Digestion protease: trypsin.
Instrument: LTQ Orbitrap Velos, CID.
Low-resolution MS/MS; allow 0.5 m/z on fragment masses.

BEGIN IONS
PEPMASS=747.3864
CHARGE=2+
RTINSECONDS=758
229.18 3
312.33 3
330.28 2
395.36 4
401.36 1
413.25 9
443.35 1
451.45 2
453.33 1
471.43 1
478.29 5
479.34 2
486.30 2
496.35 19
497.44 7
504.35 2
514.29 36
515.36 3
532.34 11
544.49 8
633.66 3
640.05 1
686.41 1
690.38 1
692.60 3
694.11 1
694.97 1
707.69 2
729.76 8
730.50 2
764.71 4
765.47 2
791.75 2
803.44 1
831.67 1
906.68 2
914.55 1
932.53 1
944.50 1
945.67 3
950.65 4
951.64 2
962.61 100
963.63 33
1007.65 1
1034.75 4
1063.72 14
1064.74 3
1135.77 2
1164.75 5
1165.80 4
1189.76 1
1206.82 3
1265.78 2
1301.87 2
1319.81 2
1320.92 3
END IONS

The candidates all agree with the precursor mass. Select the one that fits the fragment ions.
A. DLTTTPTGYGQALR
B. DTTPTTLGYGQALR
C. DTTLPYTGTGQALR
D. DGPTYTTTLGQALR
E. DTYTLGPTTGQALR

Answer: A
Compare the matched b and y ions: 17 for A, 9 for B, 9 for C, 6 for D and 6 for E.

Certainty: 99%
Peak identities: b_2 at 229.18, b_3-H2O at 312.33, b_3 at 330.28, b_4-H2O at 413.25, a_5 at 504.35, b_5-H2O at 514.29, b_5 at 532.34, y_5 at 544.49, y_12^2+ at 633.66, y_6 at 707.69, b_7 at 730.50, b_9-H2O at 932.53, y_9-NH3 at 945.67, b_9 at 950.65, b_9 isotope at 951.64, y_9 at 962.61, y_9 isotope at 963.63, b_10 at 1007.65, y_10 at 1063.72, y_10 isotope at 1064.74, y_11 at 1164.75, y_11 isotope at 1165.80, b_12 at 1206.82, b_13 at 1319.81